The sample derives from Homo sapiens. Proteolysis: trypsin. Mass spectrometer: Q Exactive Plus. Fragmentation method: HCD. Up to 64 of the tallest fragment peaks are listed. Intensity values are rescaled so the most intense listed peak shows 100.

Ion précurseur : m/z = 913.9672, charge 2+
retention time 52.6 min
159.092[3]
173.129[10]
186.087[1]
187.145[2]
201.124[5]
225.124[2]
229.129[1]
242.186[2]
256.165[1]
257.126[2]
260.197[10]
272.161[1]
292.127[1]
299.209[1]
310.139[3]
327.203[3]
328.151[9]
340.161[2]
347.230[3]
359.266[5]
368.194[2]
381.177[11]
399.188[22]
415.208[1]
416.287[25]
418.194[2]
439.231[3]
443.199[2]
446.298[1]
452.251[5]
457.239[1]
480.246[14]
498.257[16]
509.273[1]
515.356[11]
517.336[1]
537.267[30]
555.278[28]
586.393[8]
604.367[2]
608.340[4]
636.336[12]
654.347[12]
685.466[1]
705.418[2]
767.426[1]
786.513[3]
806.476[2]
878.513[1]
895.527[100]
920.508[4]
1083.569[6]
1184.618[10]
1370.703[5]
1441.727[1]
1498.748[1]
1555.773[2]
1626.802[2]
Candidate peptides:
1) TVAGGAWTYNTTSAVTVK	99%
Chemical formula: C81H127N21O27
Calculated mass: 1825.9210 Da
Precursor error: -0.6 ppm
Matched intensity: 16%
Bond coverage: 14 of 17
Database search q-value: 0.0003
From protein: Large ribosomal subunit protein eL43 (RPL37A, P61513)
Residues: 63-80
Taxon: Homo sapiens
Neutral mass: 1825.920 Da
Residues whose order the peaks leave open: T1-V2, T16-K18
Fragment matches: 347.230 y3; 446.298 y4; 517.336 y5; 604.367 y6; 705.418 y7; 806.476 y8; 920.508 y9; 1083.569 y10; 1184.618 y11; 1370.703 y12; 1441.727 y13; 1498.748 y14; 1555.773 y15; 1626.802 y16; 201.124 b2; 272.161 b3; 457.239 b6; 368.194 b5-H2O; 439.231 b6-H2O; 173.129 a2; 159.092 immonium W